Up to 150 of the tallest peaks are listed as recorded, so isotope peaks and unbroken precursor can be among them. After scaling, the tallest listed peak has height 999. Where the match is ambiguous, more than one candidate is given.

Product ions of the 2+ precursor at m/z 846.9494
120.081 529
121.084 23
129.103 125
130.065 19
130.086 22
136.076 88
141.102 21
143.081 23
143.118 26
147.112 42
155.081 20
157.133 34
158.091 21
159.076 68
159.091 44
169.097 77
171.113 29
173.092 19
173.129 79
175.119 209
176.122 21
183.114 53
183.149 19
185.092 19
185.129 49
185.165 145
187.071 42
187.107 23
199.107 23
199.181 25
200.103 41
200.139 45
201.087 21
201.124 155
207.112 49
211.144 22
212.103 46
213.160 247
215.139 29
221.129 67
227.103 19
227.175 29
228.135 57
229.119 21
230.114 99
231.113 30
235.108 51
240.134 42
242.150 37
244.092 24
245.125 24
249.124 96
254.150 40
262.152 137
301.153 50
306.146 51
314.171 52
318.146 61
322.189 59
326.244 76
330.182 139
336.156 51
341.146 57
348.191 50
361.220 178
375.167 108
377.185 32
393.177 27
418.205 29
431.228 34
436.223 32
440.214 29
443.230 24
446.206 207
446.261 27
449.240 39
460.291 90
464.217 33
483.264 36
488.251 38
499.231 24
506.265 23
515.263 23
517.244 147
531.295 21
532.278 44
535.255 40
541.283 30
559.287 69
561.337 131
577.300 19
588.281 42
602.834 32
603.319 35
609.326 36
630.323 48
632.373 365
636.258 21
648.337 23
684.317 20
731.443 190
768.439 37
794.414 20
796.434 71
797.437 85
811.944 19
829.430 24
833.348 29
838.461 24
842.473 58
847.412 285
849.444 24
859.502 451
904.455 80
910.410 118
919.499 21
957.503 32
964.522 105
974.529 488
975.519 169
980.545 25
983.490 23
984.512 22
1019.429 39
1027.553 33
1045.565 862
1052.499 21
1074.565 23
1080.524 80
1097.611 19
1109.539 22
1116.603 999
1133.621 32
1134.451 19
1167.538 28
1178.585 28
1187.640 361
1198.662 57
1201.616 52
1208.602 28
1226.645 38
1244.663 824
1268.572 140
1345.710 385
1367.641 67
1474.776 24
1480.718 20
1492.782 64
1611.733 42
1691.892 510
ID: LSFTGAAADQVATVVSR
Reliability: very strong
Next best: none
Mods: none | Elemental formula: C73H121N21O25 | Share of listed intensity explained: 64% | Backbone bonds with an ion: 15 of 16 | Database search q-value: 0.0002 | From protein: Adenylosuccinate lyase (purB, A0ABY3ZEC3) | Location: 441-457 | Stretches of unproven order: L1-S2
Peaks accounted for:
| m/z | ion |
|---|---|
| 175.119 | y1+ |
| 262.152 | y2+ |
| 361.220 | y3+ |
| 460.291 | y4+ |
| 561.337 | y5+ |
| 632.373 | y6+ |
| 731.443 | y7+ |
| 859.502 | y8+ |
| 974.529 | y9+ |
| 1045.565 | y10+ |
| 1116.603 | y11+ |
| 1187.640 | y12+ |
| 1244.663 | y13+ |
| 1345.710 | y14+ |
| 1492.782 | y15+ |
| 201.124 | b2+ |
| 348.191 | b3+ |
| 449.240 | b4+ |
| 506.265 | b5+ |
| 577.300 | b6+ |
| 648.337 | b7+ |
| 158.091 | y1-NH3+ |
| 245.125 | y2-NH3+ |
| 842.473 | y8-NH3+ |
| 957.503 | y9-NH3+ |
| 1027.553 | y10-H2O+ |
| 1226.645 | y13-H2O+ |
| 1474.776 | y15-H2O+ |
| 183.114 | b2-H2O+ |
| 330.182 | b3-H2O+ |
| 431.228 | b4-H2O+ |
| 488.251 | b5-H2O+ |
| 559.287 | b6-H2O+ |
| 630.323 | b7-H2O+ |
| 173.129 | a2+ |
| 143.081 | int. AA |
| 143.118 | int. VA-CO |
| 155.081 | int. AT-H2O |
| 159.076 | int. TG |
| 169.097 | int. VS-H2O |
| 171.113 | int. VA |
| 173.092 | int. AT |
| 187.071 | int. AD |
| 187.107 | int. VS |
| 200.103 | int. GAA |
| 200.139 | int. QV-CO |
| 207.112 | int. SF-CO |
| 212.103 | int. TGA-H2O |
| 221.129 | int. FT-CO |
| 228.135 | int. QV |
| 230.114 | int. TGA |
| 231.113 | int. FT-H2O |
| 235.108 | int. SF |
| 244.092 | int. DQ |
| 249.124 | int. FT |
| 301.153 | int. TGAA |
| 306.146 | int. FTG |
| 318.146 | int. SFT-H2O |
| 336.156 | int. SFT |
| 377.185 | int. FTGA |
| 393.177 | int. SFTG |
| 120.081 | imm F |
| 121.084 | imm F M+1 |
| 176.122 | y1+ M+1 |

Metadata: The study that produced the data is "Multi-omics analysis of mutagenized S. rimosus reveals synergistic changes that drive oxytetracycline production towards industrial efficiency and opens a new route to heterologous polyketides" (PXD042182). The sample analysed here came from Streptomyces rimosus subsp. rimosus. Sample conditions: material: cells. Proteins were cut into peptides with trypsin. The measurements were made on Q Exactive HF. Note that fragments of known charge are reported as if singly charged.